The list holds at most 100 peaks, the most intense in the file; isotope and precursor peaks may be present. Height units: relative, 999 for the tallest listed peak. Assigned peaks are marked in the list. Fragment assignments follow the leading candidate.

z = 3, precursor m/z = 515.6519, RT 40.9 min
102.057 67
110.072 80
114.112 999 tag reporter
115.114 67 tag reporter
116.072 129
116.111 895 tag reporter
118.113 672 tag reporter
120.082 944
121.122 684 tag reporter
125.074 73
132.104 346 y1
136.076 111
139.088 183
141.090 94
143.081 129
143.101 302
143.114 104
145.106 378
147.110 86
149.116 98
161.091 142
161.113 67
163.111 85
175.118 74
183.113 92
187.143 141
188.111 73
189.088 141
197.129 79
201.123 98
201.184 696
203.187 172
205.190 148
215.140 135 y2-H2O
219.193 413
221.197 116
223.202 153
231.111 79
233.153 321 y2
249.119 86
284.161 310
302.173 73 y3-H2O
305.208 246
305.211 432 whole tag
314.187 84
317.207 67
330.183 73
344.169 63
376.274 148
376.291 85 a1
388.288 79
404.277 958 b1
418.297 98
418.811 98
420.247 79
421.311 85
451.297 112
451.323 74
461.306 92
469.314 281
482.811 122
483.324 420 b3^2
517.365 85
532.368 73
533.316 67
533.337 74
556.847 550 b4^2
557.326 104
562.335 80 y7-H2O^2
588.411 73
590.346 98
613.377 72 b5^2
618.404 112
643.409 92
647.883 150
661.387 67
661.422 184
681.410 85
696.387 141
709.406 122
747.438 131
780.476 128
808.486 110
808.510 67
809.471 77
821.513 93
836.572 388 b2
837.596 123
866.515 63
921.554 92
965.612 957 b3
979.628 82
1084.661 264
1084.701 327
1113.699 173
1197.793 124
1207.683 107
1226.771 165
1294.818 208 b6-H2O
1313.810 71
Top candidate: [+304.2054]-VK[+304.2054]EFLSTL
Probability: 0.95
Mods: an iTRAQ 8-plex tag on the N-terminus and an iTRAQ 8-plex tag on K2 | Molecular formula: C58[13C]14H121N15[15N]2O19 | Calculated mass: 1543.9435 Da | Mass error: -6.2 ppm | Bonds covered: 7 of 7 | Organism: Felis catus | Order not shown by the fragments: none

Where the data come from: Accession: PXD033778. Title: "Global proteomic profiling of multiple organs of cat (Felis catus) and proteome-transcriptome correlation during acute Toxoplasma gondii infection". Derived from Felis catus. The digestion used trypsin. Recorded on TripleTOF 5600.